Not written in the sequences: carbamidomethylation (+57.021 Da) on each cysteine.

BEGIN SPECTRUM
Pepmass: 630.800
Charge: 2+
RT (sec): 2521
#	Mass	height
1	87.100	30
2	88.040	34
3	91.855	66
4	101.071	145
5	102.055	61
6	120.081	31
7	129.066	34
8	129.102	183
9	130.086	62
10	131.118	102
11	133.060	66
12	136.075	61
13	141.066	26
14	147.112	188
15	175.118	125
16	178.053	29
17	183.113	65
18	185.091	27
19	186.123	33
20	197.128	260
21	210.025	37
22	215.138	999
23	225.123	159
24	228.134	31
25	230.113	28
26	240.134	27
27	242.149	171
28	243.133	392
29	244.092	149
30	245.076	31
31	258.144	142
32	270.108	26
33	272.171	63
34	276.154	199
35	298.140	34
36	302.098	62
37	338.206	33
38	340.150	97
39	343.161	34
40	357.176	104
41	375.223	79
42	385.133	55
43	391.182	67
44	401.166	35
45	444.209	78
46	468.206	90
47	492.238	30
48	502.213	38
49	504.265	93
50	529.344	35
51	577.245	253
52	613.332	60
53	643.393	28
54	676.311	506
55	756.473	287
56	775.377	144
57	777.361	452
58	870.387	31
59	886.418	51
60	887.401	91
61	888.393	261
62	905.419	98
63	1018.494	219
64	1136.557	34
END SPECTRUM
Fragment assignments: 215.138 a2 | 676.311 y6 | 243.133 b2 | 577.245 y5 | 276.154 y2 | 147.112 y1 | 129.102 y1-H2O | 225.123 b2-H2O | 244.092 internal DQ | 101.071 imm(Q) | 775.377 y7 | 258.144 y2-H2O | 357.176 internal LDQ | 340.150 b3-H2O | 468.206 b4-H2O | 391.182 y3 | 130.086 y1-NH3 | 302.098 internal GED | 102.055 a1 | 886.418 y8-NH3 | 502.213 y4-H2O | 401.166 internal VGED | 88.040 imm(D) | 343.161 internal DQV | 245.076 internal ED | 228.134 internal QV
Peptide candidates:
  ELDQVVGEDEK - 99%
Theoretical neutral mass: 1259.5881 Da
Intensity explained: 56%
Observed mass: 1259.585 Da
Likely co-fragmented peptide: EIIQTGDEVEK/2 at m/z 630.82, with 375.223 y3 | 504.265 y4 | 777.361 y7 | 905.419 y8

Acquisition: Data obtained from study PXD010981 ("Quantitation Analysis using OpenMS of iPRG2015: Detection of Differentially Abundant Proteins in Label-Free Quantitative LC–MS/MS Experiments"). The sample is from Saccharomyces cerevisiae. Benchmark study testing how statistical analysis affects the detection of differentially abundant proteins in label-free LC-MS/MS. Four samples with a constant yeast tryptic digest background were spiked with six proteins at different known amounts, and each sample was analysed in three acquisitions. This project holds the OpenMS analysis exported to mzTab. Sample conditions: strain: S288c (ATCC 204508); material: tryptic digest of whole cells with spiked-in protein digests; spike-in mixture: sample 1. The peptides come from proteins digested with trypsin. Measured on Q Exactive (HCD).